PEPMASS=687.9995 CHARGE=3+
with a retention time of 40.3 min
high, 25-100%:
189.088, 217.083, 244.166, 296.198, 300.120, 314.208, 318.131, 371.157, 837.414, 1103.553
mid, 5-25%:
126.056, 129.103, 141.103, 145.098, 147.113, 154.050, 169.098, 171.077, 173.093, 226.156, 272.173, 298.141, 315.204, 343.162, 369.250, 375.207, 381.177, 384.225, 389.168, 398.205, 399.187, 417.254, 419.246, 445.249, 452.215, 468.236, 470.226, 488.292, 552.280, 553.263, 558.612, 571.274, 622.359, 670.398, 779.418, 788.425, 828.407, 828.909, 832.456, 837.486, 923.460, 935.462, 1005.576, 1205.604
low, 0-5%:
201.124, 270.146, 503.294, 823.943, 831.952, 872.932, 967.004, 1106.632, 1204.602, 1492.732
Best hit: SETAPAETATPAPVEKS(ph)PAK
Posterior probability: 85%
Close rivals: something else, probability 15%
Chemical formula: C85H141N22O35P; Mass error: +4.8 ppm; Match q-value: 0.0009; Source protein: Histone H1.5 (H1-5, P16401); Position in protein: 2-21; Observed mass: 2060.977 Da; Order not shown by the fragments: S1-E2, P5-A9, P11-A12, P13-S17, P18-A19
Explained peaks: y1-H2O at 129.103 | int AP-CO at 141.103 | int TA-CO at 145.098 | y1 at 147.113 | int AP at 169.098 | int TA at 173.093 | a2 at 189.088 | y2-NH3 at 201.124 | b2 at 217.083 | int TAP at 270.146 | int PAE at 298.141 | b3-H2O at 300.120 | y3 at 315.204 | b3 at 318.131 | b4-H2O at 371.157 | y4-H3PO4 at 384.225 | b4 at 389.168 | int ETAP at 399.187 | y8-H3PO4++ at 419.246 | y8++ at 468.236 | int PAETA at 470.226 | y10-H3PO4++ at 503.294 | y10++ at 552.280 | int PAETAT at 571.274 | int PAPVEK at 622.359 | y16-H3PO4++ at 788.425 | y17-H3PO4++ at 823.943 | y16-H2O++ at 828.407 | y16-H2O++ M+1 at 828.909 | y16++ at 837.414 | y8-H3PO4 at 837.486 | y17++ at 872.932 | y18++ at 923.460 | y8 at 935.462 | y10-H3PO4 at 1005.576 | y10 at 1103.553 | y11-H3PO4 at 1106.632 | y11 at 1204.602 | y11 M+1 at 1205.604

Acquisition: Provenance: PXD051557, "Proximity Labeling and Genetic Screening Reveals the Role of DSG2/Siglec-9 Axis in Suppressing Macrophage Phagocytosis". Taxonomy: Homo sapiens. The protein sample was treated with trypsin for digestion. The mass spectrometer used was Q Exactive, with HCD as the fragmentation method.